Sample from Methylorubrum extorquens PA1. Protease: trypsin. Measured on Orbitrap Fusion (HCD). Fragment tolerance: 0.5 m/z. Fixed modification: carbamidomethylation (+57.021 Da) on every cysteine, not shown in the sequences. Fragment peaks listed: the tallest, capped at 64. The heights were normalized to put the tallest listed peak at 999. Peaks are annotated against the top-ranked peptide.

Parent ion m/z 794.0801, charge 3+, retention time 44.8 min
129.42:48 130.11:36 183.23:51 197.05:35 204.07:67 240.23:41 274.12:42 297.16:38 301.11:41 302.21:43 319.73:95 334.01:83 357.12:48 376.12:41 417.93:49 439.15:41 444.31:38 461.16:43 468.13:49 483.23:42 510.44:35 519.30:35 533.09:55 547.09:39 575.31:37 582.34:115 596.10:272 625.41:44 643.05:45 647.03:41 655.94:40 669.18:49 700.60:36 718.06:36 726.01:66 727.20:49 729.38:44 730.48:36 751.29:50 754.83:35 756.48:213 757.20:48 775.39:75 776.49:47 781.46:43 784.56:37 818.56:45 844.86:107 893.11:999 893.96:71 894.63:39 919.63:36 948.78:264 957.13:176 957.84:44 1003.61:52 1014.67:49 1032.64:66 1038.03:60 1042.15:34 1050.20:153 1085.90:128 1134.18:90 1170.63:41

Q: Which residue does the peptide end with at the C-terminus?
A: It is arginine (R).

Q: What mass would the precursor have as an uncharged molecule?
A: Taking the proton mass 1.00728 off the m/z and then multiplying by 3 gives 2379.218 Da.

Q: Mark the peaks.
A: y2+ +VR = 274.12 | y16++ = 844.86 | y17++ +P = 893.11 | y18++ +Q = 957.13 | y21++ +AAD = 1085.90 | y22++ +P = 1134.18 | y22+++ = 756.48 | b5+ = 468.13 | b6+ +Q = 596.10 | y5-H2O++ = 319.73 | y20++ or y9+ = 1050.20

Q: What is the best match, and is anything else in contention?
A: IPAADQPPPEAATAEAPPRPEVR - confident, 99%

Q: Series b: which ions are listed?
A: b5 and b6.

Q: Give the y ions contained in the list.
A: y2, y16, y17, y18, y21 and y22.

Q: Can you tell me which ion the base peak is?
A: The signal at m/z 893.11 corresponds to y17++, namely the last 17 residues (PPPEAATAEAPPRPEVR), charge 2+.

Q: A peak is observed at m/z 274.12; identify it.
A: The ion observed at m/z 274.12 is y2+. It represents the last 2 residues (VR), charge 1+.